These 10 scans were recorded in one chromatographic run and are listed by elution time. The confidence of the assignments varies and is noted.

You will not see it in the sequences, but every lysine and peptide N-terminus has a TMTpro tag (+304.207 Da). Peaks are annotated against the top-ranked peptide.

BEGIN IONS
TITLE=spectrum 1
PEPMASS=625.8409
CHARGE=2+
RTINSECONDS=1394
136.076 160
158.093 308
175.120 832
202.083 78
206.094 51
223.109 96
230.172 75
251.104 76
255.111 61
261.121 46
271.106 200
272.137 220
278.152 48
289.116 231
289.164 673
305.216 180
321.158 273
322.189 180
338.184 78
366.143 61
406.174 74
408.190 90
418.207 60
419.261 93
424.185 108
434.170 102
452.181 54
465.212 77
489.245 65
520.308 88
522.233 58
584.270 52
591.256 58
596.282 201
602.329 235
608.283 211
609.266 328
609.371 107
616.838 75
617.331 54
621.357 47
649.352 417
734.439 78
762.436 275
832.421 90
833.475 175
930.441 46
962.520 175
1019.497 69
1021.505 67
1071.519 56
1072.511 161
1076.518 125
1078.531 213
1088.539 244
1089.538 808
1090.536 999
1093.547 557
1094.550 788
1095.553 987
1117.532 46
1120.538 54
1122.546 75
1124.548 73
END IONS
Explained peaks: {"y1-NH3": 158.093, "y1": 175.120, "y2-NH3": 272.137, "y2": 289.164, "intact tag": 305.216, "y3": 418.207, "b1": 419.261, "y4": 489.245, "b2": 520.308, "y5": 602.329, "p-H2O(2+)": 616.838, "p-NH3(2+)": 617.331, "a3": 621.357, "b3": 649.352, "a4": 734.439, "b4": 762.436, "y7": 832.421, "b5": 833.475, "b6": 962.520}
Candidate sequences:
#1 NTELAENR (99%)
Calculated monoisotopic mass: 1249.6587 Da
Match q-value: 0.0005

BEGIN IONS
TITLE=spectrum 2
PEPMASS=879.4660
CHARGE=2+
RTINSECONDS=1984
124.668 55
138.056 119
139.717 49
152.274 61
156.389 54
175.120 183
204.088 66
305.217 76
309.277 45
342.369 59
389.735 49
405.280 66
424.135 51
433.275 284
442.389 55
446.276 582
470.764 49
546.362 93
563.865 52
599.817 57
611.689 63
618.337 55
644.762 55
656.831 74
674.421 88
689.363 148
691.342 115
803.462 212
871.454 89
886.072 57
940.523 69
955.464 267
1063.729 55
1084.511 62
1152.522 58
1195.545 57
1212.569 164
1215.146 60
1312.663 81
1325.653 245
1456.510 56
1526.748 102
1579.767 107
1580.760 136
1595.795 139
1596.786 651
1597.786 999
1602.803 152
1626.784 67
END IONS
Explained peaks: {"y1": 175.120, "intact tag": 305.217, "a1": 405.280, "b1": 433.275, "y4": 446.276, "b2": 546.362, "b8(2+)": 656.831, "b3": 674.421, "y6": 689.363, "b9-H2O(2+)": 691.342, "b4": 803.462, "b5": 940.523, "y8": 955.464, "y9": 1084.511, "y10-NH3": 1195.545, "y10": 1212.569, "b8": 1312.663, "y11": 1325.653}
Candidate sequences:
#1 QIQEHEQDSALR (99%)
Calculated monoisotopic mass: 1756.9029 Da
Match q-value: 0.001

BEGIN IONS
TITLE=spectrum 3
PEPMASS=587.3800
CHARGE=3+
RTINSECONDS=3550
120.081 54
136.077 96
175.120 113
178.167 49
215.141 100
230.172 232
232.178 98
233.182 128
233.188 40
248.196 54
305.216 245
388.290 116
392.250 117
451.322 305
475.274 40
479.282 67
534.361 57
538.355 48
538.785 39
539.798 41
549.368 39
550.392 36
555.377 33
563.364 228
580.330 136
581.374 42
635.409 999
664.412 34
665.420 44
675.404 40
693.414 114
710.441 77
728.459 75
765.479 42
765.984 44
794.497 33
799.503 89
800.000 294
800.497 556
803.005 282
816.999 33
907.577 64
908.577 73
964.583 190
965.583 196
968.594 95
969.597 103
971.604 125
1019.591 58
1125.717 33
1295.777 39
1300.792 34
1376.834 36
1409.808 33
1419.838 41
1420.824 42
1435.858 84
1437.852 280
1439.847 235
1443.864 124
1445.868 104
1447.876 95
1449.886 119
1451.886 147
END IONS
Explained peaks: {"intact tag": 305.216, "b1": 392.250, "y1": 451.322, "b2": 479.282, "y4(2+)": 534.361, "y2": 538.355, "b5(2+)": 563.364, "b3": 580.330, "p-H2O(3+)": 581.374, "y3": 635.409, "a4": 665.420, "b4-H2O": 675.404, "b4": 693.414, "b5": 1125.717}
Candidate sequences:
#1 SSTLKPSK (99%)
Calculated monoisotopic mass: 1759.1025 Da
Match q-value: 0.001

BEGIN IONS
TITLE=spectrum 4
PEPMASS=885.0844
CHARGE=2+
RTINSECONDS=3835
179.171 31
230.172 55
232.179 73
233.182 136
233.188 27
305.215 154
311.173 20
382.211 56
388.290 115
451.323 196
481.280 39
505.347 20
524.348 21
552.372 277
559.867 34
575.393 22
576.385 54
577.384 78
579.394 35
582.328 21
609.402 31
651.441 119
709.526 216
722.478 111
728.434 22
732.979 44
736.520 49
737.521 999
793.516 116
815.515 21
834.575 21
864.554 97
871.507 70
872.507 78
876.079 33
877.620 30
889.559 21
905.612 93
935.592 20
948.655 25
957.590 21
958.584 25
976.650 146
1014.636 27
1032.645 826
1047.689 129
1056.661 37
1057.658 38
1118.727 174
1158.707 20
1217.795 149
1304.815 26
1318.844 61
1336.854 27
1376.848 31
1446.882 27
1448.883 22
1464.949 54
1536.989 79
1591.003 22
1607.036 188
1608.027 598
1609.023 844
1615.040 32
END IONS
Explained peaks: {"intact tag": 305.215, "internal PAAA": 311.173, "internal PAAAA": 382.211, "y1": 451.323, "internal PAAAAV": 481.280, "b5(2+)": 524.348, "y2": 552.372, "b6(2+)": 559.867, "b7(2+)": 609.402, "y3": 651.441, "a1": 709.526, "y4": 722.478, "b1": 737.521, "y5": 793.516, "b2": 834.575, "y6": 864.554, "p-H2O(2+)": 876.079, "a3": 877.620, "b3": 905.612, "y7": 935.592, "a4": 948.655, "b4": 976.650, "y8-H2O": 1014.636, "y8": 1032.645, "b5": 1047.689, "b6": 1118.727, "b7": 1217.795, "b8": 1318.844}
Candidate sequences:
#1 KPAAAAVTK (99%)
Calculated monoisotopic mass: 1768.1392 Da
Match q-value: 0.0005

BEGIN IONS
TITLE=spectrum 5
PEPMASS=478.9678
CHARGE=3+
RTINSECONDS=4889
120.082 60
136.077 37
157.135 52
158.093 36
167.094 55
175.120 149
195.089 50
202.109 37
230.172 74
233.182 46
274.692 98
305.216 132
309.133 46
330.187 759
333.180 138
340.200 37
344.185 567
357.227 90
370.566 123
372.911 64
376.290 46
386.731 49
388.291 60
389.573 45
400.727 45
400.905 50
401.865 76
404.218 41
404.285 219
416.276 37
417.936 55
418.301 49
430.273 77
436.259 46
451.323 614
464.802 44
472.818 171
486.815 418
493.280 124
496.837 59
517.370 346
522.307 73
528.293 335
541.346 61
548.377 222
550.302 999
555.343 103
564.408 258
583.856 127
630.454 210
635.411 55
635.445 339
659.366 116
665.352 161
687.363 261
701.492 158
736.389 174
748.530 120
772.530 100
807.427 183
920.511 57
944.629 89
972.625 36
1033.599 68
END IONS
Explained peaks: {"intact tag": 305.216, "b4(2+)": 344.185, "b5(2+)": 400.727, "b1": 436.259, "y1": 451.323, "b2": 493.280, "a3": 522.307, "b3": 550.302, "y2": 564.408, "y3": 635.445, "a4": 659.366, "b4": 687.363, "y4": 748.530}
Candidate sequences:
#1 MGGHLALK (99%)
Calculated monoisotopic mass: 1433.8674 Da
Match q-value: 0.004

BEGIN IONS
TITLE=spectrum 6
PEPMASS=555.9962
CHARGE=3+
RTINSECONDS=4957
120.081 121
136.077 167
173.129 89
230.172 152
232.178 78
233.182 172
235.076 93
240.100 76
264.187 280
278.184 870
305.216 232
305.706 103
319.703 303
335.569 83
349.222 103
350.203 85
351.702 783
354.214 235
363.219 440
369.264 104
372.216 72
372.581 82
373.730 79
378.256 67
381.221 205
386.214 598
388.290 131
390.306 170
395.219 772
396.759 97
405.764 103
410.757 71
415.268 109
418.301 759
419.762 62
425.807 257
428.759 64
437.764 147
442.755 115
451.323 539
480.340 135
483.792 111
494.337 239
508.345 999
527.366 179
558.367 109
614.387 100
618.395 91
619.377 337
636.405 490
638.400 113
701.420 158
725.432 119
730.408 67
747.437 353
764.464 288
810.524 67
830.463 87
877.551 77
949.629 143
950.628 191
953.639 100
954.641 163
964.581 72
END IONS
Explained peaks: {"internal M(ox)S": 235.076, "b2(2+)": 278.184, "intact tag": 305.216, "b3(2+)": 351.702, "b4-H2O(2+)": 386.214, "a1": 390.306, "b4(2+)": 395.219, "b1": 418.301, "b5-H2O(2+)": 442.755, "y1": 451.323, "y2": 508.345, "a2": 527.366, "y3-H2O": 618.395, "y3-NH3": 619.377, "y3": 636.405, "b3-CH4SO": 638.400, "b4-CH4SO": 725.432, "y4-NH3": 747.437, "y4": 764.464, "y5": 877.551, "y6": 964.581}
Candidate sequences:
#1 LHM(ox)SLQQGK (99%)
Calculated monoisotopic mass: 1664.9529 Da
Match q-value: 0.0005

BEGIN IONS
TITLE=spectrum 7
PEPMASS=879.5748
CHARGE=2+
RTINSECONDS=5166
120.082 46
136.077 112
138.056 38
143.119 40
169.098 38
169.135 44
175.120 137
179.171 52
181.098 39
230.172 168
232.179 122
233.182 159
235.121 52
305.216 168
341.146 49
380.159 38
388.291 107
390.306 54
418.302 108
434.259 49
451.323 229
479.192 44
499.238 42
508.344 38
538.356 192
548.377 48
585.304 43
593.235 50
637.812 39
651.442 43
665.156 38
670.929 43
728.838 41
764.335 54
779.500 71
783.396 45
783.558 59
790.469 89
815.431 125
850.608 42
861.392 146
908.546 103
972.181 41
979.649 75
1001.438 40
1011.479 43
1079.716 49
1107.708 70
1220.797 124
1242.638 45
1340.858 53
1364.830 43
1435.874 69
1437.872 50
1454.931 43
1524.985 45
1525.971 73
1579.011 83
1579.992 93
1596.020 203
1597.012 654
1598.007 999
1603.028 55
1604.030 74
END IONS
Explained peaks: {"intact tag": 305.216, "a1": 390.306, "b1": 418.302, "y1": 451.323, "y2": 538.356, "y3": 651.442, "y6(2+)": 670.929, "y4": 779.500, "b2": 850.608, "y5": 908.546, "b3": 979.649, "a4": 1079.716, "b4": 1107.708, "b5": 1220.797, "y6": 1340.858}
Candidate sequences:
#1 LKEQLSK (90%)
#2 IKEQLSK (10%)
The I/L forms fit the peaks equally well.
Calculated monoisotopic mass: 1757.1233 Da
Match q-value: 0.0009

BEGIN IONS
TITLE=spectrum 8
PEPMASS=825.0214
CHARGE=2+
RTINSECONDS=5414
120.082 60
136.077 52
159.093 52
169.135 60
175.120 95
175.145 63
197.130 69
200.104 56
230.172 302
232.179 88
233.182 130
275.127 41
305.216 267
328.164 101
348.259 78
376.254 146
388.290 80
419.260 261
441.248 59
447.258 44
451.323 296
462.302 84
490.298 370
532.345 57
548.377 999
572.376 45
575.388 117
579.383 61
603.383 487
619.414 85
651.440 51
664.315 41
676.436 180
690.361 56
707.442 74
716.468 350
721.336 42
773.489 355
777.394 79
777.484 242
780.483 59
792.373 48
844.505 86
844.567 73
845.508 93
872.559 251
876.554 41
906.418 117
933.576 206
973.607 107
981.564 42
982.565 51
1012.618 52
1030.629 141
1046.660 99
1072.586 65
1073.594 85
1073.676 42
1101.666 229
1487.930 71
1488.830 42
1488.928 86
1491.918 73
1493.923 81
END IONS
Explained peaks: {"intact tag": 305.216, "b1": 419.260, "y1": 451.323, "a2": 462.302, "b2": 490.298, "y2": 548.377, "a3": 575.388, "b3": 603.383, "y3": 619.414, "y4": 676.436, "b4": 716.468, "b5": 773.489, "y5": 777.484, "a6": 844.567, "b6": 872.559, "y6": 876.554, "y7": 933.576, "b7": 973.607, "b8-H2O": 1012.618, "b8": 1030.629, "y8": 1046.660, "a9": 1073.676, "b9": 1101.666}
Candidate sequences:
#1 NALLGVTGAPK (99%)
Calculated monoisotopic mass: 1648.0169 Da
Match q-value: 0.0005

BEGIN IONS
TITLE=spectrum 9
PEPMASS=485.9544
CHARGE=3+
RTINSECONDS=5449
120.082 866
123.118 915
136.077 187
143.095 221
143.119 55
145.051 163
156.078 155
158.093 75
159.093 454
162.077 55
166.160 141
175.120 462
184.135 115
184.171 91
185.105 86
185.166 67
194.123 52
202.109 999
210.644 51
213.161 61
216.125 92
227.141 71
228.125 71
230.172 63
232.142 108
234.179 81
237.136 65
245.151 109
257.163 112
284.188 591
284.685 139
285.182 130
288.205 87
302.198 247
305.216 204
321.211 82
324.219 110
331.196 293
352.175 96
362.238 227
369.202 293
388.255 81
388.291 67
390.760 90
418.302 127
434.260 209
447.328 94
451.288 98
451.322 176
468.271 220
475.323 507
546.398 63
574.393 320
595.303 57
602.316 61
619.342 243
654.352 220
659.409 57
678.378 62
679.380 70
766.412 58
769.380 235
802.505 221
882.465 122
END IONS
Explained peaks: {"y1-NH3": 158.093, "imm W": 159.093, "y1": 175.120, "y3(2+)": 185.105, "y2": 232.142, "intact tag": 305.216, "y3-NH3": 352.175, "b1": 362.238, "y3": 369.202, "a2": 447.328, "y4": 468.271, "b2": 475.323, "a3": 546.398, "b3": 574.393, "y5": 654.352, "y6": 769.380, "b5": 802.505, "y7": 882.465}
Candidate sequences:
#1 GLVLDWVHGR (99%)
Calculated monoisotopic mass: 1454.8319 Da
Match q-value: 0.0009

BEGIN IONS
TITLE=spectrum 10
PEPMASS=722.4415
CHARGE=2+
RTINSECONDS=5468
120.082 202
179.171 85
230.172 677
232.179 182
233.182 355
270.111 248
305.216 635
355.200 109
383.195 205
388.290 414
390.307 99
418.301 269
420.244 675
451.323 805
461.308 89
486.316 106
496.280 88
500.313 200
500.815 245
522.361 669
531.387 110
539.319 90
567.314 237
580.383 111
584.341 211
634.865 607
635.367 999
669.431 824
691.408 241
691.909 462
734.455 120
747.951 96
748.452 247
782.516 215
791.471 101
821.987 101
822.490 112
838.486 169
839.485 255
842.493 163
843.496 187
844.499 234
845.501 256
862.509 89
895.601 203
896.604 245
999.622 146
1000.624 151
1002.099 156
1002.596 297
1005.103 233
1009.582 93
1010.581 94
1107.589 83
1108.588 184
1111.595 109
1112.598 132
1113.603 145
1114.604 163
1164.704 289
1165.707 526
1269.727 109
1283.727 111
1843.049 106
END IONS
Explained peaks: {"intact tag": 305.216, "a1": 390.307, "b1": 418.301, "y1": 451.323, "b2": 531.387, "b4": 791.471, "b5-H2O": 844.499, "b5": 862.509}
Candidate sequences:
#1 LLMEAMK (40%)
#2 LIMEAMK (40%)
The I/L forms fit the peaks equally well.

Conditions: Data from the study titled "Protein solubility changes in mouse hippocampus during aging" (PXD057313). Taxon: Mus musculus. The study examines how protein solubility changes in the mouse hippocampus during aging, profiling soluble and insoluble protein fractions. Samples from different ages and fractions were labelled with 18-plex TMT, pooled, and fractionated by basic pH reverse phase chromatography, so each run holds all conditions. Hippocampal tissue fractions run on short gels, in-gel trypsin digestion, TMT18-plex labelling, pooled, basic pH RP fractionation, nano C18 90 min gradient LC-MS/MS on Orbitrap Exploris 480, data-dependent HCD. Experimental condition: run type: fraction series; material: hippocampus; fraction: 20. The sample was digested using trypsin. Spectra from Orbitrap Exploris 480, fragmentation method HCD.